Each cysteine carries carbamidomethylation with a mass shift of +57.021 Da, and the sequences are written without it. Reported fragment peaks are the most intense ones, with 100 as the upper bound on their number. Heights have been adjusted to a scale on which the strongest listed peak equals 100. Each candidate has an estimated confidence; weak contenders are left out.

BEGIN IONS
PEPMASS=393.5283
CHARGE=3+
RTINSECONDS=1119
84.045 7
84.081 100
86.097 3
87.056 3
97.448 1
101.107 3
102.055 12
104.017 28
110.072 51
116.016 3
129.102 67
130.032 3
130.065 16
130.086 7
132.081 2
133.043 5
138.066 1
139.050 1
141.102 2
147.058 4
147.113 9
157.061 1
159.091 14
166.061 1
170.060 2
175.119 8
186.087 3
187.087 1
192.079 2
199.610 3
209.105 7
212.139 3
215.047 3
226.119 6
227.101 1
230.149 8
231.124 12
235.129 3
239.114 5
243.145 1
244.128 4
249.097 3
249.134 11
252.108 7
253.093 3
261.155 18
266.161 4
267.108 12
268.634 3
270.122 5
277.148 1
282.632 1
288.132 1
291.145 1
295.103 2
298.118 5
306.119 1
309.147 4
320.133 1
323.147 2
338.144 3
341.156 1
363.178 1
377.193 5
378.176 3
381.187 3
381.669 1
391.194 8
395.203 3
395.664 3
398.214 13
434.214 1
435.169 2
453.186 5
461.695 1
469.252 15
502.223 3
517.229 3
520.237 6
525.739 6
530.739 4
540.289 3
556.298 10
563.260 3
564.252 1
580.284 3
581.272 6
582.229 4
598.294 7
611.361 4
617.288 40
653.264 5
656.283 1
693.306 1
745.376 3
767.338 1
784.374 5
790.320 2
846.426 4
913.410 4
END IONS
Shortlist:
#1 KHEWEAHNK [confident, 99%]
Modifications: none
Share of listed intensity explained: 58%
Backbone bonds with an ion: 8 of 8
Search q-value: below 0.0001
Protein: Spectrin beta chain, non-erythrocytic 1 (Sptbn1, Q62261)
Protein positions: 2206-2214
Organism: Mus musculus
Neutral mass: 1177.563 Da
Interpreted peaks:
| m/z | ion |
|---|---|
| 147.11 | y1 |
| 261.16 | y2 |
| 398.21 | y3 |
| 199.61 | y3²⁺ |
| 469.25 | y4 |
| 235.13 | y4²⁺ |
| 598.29 | y5 |
| 784.37 | y6 |
| 913.41 | y7 |
| 525.74 | y8²⁺ |
| 266.16 | b2 |
| 395.20 | b3 |
| 291.15 | b4²⁺ |
| 129.10 | y1-H2O |
| 130.09 | y1-NH3 |
| 243.15 | y2-H2O |
| 244.13 | y2-NH3 |
| 381.19 | y3-NH3 |
| 580.28 | y5-H2O |
| 517.23 | y8-NH3²⁺ |
| 249.13 | b2-NH3 |
| 377.19 | b3-H2O |
| 378.18 | b3-NH3 |
| 564.25 | b4-NH3 |
| 282.63 | b4-NH3²⁺ |
| 101.11 | a1 |
| 320.13 | EAH-H2O internal |
| 323.15 | AHN internal |
| 338.14 | EAH internal |
| 453.19 | HEW internal |
| 582.23 | HEWE internal |
| 84.05 | immonium E-H2O |
| 84.08 | immonium K-NH3 |
| 87.06 | immonium N |
| 102.06 | immonium E |
| 110.07 | immonium H |
| 159.09 | immonium W |

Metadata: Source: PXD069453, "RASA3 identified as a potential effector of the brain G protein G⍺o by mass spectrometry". Sample organism: Mus musculus. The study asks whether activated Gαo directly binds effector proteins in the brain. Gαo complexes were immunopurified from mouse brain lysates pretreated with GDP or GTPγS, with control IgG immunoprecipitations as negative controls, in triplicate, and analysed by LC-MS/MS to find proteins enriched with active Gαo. Cleavage enzyme: trypsin. Analysis was carried out on Q Exactive Plus.